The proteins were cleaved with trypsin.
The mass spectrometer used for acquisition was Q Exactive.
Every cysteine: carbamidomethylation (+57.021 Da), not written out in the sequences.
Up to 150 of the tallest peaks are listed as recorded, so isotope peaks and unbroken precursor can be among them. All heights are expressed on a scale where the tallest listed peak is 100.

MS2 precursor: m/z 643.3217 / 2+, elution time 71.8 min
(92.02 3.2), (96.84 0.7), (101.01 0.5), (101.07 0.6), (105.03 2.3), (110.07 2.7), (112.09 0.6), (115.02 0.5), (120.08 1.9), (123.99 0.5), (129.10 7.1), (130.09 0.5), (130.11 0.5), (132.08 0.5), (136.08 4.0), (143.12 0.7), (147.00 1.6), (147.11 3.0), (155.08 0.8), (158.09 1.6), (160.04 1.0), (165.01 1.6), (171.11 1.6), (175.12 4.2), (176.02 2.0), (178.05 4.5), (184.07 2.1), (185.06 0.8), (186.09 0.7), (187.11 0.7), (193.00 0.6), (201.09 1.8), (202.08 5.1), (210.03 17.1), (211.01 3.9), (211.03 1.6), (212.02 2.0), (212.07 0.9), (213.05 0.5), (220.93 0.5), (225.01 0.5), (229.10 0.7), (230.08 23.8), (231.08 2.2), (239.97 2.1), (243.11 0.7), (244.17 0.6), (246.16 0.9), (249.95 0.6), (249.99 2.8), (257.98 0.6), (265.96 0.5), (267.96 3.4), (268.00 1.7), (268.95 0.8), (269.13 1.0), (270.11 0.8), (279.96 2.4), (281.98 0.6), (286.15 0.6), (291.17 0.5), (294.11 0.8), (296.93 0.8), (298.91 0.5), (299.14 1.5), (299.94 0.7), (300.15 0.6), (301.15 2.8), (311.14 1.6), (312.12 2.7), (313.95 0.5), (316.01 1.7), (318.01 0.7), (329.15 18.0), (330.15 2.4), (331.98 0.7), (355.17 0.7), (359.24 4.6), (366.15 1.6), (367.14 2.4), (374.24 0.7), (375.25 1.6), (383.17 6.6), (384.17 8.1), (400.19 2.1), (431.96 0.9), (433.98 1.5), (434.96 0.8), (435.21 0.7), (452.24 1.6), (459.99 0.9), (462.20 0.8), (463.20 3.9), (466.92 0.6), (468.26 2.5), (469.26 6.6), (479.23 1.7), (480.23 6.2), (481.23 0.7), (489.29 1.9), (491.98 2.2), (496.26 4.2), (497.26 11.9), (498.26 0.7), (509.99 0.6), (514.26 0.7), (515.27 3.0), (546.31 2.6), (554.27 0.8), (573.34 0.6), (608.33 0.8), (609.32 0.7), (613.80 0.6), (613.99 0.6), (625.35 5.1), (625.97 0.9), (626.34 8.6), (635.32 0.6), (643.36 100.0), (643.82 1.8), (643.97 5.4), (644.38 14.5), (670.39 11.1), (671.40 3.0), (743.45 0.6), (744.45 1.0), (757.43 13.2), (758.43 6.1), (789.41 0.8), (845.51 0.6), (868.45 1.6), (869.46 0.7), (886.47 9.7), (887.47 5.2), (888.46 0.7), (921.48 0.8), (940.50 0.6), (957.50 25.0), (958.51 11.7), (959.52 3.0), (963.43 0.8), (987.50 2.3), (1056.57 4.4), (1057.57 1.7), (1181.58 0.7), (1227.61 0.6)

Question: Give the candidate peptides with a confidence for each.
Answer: NDVAESPVDLAR (99%)

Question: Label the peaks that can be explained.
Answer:
112.09: R-17 immonium
143.12: int. VA-28
158.09: y1-17
171.11: int. VA
175.12: y1
201.09: int. AE
202.08: a2
212.07: b2-18
213.05: b2-17
230.08: b2
231.08: b2 isotope
246.16: y2
301.15: a3
311.14: b3-18
312.12: b3-17
329.15: b3
330.15: b3 isotope
359.24: y3
400.19: b4
573.34: y5
670.39: y6
671.40: y6 isotope
757.43: y7
758.43: y7 isotope
868.45: y8-18
869.46: y8-18 isotope
886.47: y8
887.47: y8 isotope
888.46: y8 2nd isotope
957.50: y9
958.51: y9 isotope
1056.57: y10
1057.57: y10 isotope

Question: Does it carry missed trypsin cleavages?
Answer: There are none.